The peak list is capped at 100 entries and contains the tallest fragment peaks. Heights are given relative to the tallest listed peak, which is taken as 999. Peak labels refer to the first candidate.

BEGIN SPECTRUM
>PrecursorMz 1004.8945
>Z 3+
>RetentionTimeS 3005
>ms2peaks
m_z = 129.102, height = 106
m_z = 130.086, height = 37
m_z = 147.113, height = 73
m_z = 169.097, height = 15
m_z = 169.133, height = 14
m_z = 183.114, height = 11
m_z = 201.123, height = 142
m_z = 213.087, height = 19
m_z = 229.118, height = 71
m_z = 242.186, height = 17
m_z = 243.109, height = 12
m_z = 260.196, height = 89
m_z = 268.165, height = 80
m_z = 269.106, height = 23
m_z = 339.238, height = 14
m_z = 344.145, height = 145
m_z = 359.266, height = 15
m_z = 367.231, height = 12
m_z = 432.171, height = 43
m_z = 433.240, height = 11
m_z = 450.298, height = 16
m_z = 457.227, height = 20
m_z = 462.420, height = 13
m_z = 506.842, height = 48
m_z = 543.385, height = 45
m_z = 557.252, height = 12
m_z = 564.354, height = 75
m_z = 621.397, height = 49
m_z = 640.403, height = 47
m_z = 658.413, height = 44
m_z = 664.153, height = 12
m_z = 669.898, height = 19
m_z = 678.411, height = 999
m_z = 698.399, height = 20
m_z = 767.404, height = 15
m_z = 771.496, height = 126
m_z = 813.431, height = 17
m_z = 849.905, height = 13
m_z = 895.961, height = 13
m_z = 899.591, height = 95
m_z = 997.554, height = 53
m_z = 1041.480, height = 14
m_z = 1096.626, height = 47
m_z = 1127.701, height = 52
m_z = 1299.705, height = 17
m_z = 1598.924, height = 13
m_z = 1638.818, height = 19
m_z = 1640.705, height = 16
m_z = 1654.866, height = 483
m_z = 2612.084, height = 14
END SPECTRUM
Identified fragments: 147.113 = y1; 260.196 = y2; 359.266 = y3; 543.385 = y5; 658.413 = y6; 771.496 = y7; 899.591 = y8; 450.298 = y8++; 506.842 = y9++; 1127.701 = y10; 564.354 = y10++; 678.411 = y12++; 229.118 = b2; 129.102 = y1-H2O; 130.086 = y1-NH3; 242.186 = y2-H2O; 640.403 = y6-H2O; 669.898 = y12-NH3++; 201.123 = a2; 344.145 = DID internal; 457.227 = DIDL internal
Best candidate: EVVLQN(+0.98)GARYEAVVKDIDLKLDLAVIK
How sure: 70%
Alternative assignments: EVVLQNGARYEAVVKDIDLKLDLAVIK with an M+1 precursor, probability 10%; EVVLQ(+0.98)NGARYEAVVKDIDLKLDLAVIK, probability 10%
From protein: Serine protease HTRA4 (HTRA4, P83105)
Species: Homo sapiens
Observed mass: 3011.662 Da

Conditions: The sample material stems from Homo sapiens. Fragmentation used: HCD.